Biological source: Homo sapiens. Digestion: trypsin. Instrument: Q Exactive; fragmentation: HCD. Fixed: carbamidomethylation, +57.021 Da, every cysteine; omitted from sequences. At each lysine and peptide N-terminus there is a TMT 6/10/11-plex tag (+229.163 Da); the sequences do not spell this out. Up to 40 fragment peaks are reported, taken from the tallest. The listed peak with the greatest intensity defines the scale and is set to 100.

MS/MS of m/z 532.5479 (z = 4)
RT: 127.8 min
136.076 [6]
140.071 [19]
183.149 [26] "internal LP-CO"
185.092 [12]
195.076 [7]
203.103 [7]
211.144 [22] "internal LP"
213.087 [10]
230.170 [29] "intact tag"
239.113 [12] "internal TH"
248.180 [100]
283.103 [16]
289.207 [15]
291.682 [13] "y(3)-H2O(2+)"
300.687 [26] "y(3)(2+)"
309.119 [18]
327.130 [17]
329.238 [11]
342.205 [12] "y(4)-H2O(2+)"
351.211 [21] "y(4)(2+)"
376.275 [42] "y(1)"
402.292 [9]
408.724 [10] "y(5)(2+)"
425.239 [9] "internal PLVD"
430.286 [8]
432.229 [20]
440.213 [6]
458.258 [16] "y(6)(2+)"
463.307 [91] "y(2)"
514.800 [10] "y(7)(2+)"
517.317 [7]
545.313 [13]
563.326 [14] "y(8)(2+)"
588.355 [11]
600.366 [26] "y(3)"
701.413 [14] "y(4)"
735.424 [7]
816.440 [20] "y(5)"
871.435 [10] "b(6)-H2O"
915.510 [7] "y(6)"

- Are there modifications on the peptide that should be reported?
  No modifications to list.

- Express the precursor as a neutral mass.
  It is 2126.162 Da, since (m/z − 1.00728) × 4 gives that value.

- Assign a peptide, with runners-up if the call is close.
  ETNLDSLPLVDTHSK
Match confidence: almost certain

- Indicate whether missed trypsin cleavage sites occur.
  None.

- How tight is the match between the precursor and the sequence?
  The deviation from the calculated m/z of 532.5479 is 0.0 ppm.

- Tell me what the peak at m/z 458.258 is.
  That peak, m/z 458.258, is y(6)(2+): the last 6 residues (VDTHSK), charge 2+.